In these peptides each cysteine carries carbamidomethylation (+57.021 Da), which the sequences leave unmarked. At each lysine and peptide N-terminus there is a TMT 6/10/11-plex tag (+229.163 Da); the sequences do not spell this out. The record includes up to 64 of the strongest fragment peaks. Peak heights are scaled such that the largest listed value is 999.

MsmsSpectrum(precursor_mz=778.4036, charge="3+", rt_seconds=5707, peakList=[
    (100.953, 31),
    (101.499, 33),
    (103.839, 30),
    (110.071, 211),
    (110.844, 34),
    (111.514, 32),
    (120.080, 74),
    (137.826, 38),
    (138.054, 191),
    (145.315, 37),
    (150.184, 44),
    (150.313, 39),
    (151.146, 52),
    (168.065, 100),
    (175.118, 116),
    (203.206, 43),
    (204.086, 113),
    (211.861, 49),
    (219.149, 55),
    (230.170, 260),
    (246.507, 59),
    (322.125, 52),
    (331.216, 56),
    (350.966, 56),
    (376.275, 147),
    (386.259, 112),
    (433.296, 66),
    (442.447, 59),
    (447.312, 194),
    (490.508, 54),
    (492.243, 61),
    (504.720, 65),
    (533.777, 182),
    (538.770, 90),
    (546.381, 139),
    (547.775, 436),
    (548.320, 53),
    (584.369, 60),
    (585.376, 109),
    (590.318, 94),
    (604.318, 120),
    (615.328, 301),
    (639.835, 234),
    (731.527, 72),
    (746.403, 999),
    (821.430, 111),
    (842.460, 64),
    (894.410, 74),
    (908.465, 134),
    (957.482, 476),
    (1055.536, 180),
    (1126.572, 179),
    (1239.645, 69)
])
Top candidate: AAAGDLGGDHLAFSCDVAK (near certain)
Modified residues: only the fixed ones
Molecular formula: C95[13C]8H163N25[15N]2O32S
Monoisotopic mass: 2332.1887 Da
From protein: 3-ketoacyl-[acyl-carrier-protein] reductase beta subunit (CBR4, A0ABI7WR85)
Position in protein: 41-59
Organism: Felis catus
Order taken from the database: A1-D5, L6-G8, C15-D16
Peaks accounted for: 957.48 b9 | 547.78 b10^2+ | 615.33 b5 | 230.17 whole tag | 639.84 b12^2+ | 110.07 H immonium | 447.31 y2 | 1055.54 y7 | 1126.57 y8 | 376.28 y1 | 546.38 y3 | 908.47 y6 | 604.32 b11^2+ | 821.43 y5 | 538.77 b10-H2O^2+ | 120.08 F immonium | 894.41 b16^2+ | 842.46 b8

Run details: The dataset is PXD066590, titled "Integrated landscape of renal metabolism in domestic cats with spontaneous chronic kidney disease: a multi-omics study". Source organism: Felis catus. Proteins were proteolysed with trypsin. For these measurements the instrument was Orbitrap Fusion Lumos.